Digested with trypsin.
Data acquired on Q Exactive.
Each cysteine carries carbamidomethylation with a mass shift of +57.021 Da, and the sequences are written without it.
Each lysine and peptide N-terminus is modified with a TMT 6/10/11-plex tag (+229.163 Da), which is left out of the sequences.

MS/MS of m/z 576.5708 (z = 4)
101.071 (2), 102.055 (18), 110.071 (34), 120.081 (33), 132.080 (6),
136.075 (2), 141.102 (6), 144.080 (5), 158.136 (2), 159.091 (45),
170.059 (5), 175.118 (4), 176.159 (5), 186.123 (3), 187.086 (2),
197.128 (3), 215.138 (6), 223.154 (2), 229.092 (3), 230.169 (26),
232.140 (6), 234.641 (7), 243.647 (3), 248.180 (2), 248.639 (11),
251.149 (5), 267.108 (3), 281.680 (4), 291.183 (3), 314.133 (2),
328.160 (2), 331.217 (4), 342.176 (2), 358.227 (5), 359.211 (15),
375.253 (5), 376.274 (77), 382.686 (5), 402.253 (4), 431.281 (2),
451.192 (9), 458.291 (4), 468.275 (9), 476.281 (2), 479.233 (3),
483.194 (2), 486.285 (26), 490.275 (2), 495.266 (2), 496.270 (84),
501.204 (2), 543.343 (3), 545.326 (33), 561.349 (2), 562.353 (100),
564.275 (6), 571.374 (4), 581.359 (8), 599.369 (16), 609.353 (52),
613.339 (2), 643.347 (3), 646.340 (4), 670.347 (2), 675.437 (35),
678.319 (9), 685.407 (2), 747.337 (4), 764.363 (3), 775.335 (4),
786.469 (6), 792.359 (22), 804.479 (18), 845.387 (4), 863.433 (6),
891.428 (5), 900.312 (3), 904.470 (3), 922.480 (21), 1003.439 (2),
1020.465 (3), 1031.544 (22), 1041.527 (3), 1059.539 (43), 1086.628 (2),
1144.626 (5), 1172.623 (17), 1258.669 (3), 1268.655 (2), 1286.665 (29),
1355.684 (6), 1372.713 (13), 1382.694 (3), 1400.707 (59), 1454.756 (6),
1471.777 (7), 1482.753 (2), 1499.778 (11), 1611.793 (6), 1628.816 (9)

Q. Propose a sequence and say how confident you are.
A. EHIPSEHLNNVEIWK
Confidence in the match: 99%

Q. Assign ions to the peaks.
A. 376.274 is y1, 562.353 is y2, 281.680 is y2 2+, 675.437 is y3, 804.479 is y4, 359.211 is b1, 496.270 is b2, 248.639 is b2 2+, 609.353 is b3, 922.480 is b6, 1059.539 is b7, 1172.623 is b8, 1286.665 is b9, 1400.707 is b10, 1499.778 is b11, 1628.816 is b12, 545.326 is y2-NH3, 786.469 is y4-H2O, 904.470 is b6-H2O, 1041.527 is b7-H2O, 1268.655 is b9-H2O, 1382.694 is b10-H2O, 1482.753 is b11-NH3, 1611.793 is b12-NH3, 331.217 is a1, 468.275 is a2, 581.359 is a3, 1031.544 is a7, 1144.626 is a8, 1258.669 is a9, 1372.713 is a10, 1471.777 is a11, 223.154 is internal-HI-CO, 229.092 is internal-NN, 251.149 is internal-HI, 267.108 is internal-EH, 314.133 is internal-PSE, 328.160 is internal-NNV, 342.176 is internal-LNN, 451.192 is internal-PSEH, 479.233 is internal-HLNN, 564.275 is internal-PSEHL, 678.319 is internal-PSEHLN, 102.055 is Imm-E, 110.071 is Imm-H, 159.091 is Imm-W, 230.169 is whole tag

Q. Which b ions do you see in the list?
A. b1, b2, b3, b6, b7, b8, b9, b10, b11 and b12.